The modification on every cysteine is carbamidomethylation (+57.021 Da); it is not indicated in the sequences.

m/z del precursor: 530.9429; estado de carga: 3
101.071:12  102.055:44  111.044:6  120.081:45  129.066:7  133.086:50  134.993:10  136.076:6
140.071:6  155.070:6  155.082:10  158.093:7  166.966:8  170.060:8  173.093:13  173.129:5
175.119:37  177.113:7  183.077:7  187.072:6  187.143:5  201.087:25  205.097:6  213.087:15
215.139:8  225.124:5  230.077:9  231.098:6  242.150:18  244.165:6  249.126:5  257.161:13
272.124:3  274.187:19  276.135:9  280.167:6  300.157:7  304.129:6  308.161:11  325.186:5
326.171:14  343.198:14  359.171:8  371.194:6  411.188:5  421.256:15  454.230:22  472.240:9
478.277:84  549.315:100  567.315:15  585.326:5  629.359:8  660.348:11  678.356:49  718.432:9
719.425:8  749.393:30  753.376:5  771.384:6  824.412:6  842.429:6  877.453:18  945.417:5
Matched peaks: 175.12 y1 +R; 274.19 y2 +V; 421.26 y3 +F; 478.28 y4 +G; 549.32 y5 +A; 678.36 y6 +E; 749.39 y7 +A; 877.45 y9 +GA; 231.10 b2 +ET; 472.24 b4 +LQ; 585.33 b5 +L; 771.38 b7 +EG; 842.43 b8 +A; 158.09 y1-NH3; 257.16 y2-NH3; 660.35 y6-H2O; 213.09 b2-H2O; 326.17 b3-H2O; 454.23 b4-H2O; 567.32 b5-H2O; 753.38 b7-H2O; 824.41 b8-H2O; 102.06 a1; 129.07 int GA; 173.09 int AE-CO; 183.08 int AE-H2O; 187.07 int EG; 187.14 int TL-CO; 201.09 int AE; 205.10 int GF; 215.14 int TL; 242.15 int LQ; 272.12 int AAE; 276.14 int AGF; 300.16 int LEG; 325.19 int TLQ-H2O; 343.20 int TLQ; 371.19 int QLE; 101.07 imm(Q); 120.08 imm(F)
Possible sequences:
  ETLQLEGAAEAGFVR | 99%
PTMs: none
Intensity explained: 77%
Bonds covered: 12 of 14
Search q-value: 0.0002

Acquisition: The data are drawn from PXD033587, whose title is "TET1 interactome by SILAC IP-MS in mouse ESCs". Sample: Mus musculus. The protease here was trypsin. Fragmentation: HCD; instrument: LTQ Orbitrap Velos.